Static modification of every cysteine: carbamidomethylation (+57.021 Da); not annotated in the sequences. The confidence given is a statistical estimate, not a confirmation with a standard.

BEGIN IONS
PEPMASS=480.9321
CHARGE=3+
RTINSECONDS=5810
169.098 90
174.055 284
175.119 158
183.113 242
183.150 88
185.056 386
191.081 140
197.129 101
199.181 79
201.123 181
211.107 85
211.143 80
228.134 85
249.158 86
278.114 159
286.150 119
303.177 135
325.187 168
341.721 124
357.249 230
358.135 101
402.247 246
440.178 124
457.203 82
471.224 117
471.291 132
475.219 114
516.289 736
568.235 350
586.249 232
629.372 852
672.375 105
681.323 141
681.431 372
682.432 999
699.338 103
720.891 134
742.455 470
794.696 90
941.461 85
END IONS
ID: EVDNQLLLNVQR
Est. probability: 99%
Mods: none
Chemical formula: C61H105N19O21
Matched intensity: 52%
Backbone bonds with an ion: 7 of 11
Source protein: Uncharacterized protein (aq_374, O66697)
Residues: 288-299
Protein's organism: Aquifex aeolicus
Precursor neutral mass: 1439.774 Da
Order not fixed by the main ion series: E1-Q5
Fragment annotation: y1 at 175.119; a2 at 201.123; b2-H2O at 211.107; int(LN) at 228.134; y2-NH3 at 286.150; y2 at 303.177; int(DNQ) at 358.135; y3 at 402.247; b4-H2O at 440.178; int(VDNQ) at 457.203; int(DNQL) at 471.224; y4 at 516.289; b5-H2O at 568.235; b5 at 586.249; y5 at 629.372; b6-H2O at 681.323; b6 at 699.338; precursor++ at 720.891; y6 at 742.455

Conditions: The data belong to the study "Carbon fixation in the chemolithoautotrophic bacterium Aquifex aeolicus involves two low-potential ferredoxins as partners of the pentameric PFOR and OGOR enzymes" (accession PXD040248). This one is from Aquifex aeolicus. Sample details: strain: VF5; material: cells; medium: SME mineral medium with H2/CO2 and thiosulfate; time: late exponential phase; extract: soluble fraction. Proteolysis: trypsin. Spectra from Q Exactive, fragmentation method HCD.